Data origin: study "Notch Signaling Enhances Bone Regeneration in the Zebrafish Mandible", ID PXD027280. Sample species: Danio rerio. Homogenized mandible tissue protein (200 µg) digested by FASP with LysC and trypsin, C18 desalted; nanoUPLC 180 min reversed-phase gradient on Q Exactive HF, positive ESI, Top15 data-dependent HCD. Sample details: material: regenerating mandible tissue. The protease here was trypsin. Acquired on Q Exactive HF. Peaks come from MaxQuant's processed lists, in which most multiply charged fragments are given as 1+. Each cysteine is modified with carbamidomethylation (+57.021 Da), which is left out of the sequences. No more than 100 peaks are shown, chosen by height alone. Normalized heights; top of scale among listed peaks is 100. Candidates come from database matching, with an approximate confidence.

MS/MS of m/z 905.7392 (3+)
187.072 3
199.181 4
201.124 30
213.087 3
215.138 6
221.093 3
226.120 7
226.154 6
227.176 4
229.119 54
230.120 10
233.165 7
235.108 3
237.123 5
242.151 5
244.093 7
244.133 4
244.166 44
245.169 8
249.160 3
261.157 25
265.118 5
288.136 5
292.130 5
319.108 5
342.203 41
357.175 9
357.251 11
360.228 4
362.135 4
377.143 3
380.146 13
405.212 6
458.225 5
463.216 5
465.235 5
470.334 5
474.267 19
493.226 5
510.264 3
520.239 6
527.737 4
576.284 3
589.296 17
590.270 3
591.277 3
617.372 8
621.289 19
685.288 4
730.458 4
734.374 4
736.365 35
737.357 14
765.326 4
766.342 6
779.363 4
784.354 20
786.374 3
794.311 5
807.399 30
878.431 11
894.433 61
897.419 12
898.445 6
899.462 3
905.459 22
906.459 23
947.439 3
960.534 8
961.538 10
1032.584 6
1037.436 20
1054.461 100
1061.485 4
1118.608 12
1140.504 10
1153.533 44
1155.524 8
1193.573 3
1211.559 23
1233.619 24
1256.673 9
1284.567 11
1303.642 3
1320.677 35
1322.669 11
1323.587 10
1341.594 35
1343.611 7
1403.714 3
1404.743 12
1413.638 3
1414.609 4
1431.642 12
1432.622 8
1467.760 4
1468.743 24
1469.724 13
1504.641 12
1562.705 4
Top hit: YTDLQYIGEGAYGMVCSAFDNVNK (confident)
Monoisotopic mass: 2714.1993 Da
Precursor error: -1.3 ppm
Explained intensity: 59%
Neutral mass: 2714.196 Da
Order not fixed by the main ion series: Y1-T2, I7-A11, N23-K24
Peak assignments:
- y2, 261.16
- y3, 360.23
- y4, 474.27
- y5, 589.30
- y6, 736.37
- y7, 807.40
- y8, 894.43
- y9, 1054.46
- y9²⁺, 527.74
- y10, 1153.53
- y11, 1284.57
- y12, 1341.59
- y13, 1504.64
- y21³⁺, 779.36
- b2, 265.12
- b3, 380.15
- b4, 493.23
- b5, 621.29
- b6, 784.35
- b11, 1211.56
- b13, 1431.64
- b14, 1562.71
- y2-NH3, 244.13
- y9-NH3, 1037.44
- y12-H2O, 1323.59
- b3-H2O, 362.14
- b6-H2O, 766.34
- b13-H2O, 1413.64
- b13-NH3, 1414.61
- a2, 237.12
- a4, 465.24
- internal GE, 187.07
- internal DL-CO, 201.12
- internal YG, 221.09
- internal DL, 229.12
- internal AY, 235.11
- internal LQ, 242.15
- internal GEG, 244.09
- internal GMV, 288.14
- internal QY, 292.13
- internal CSA, 319.11
- internal DLQ, 357.18
- internal FDN, 377.14
- internal LQY, 405.21
- internal TDLQ, 458.23
- internal DLQY, 520.24
- internal DL+i, 230.12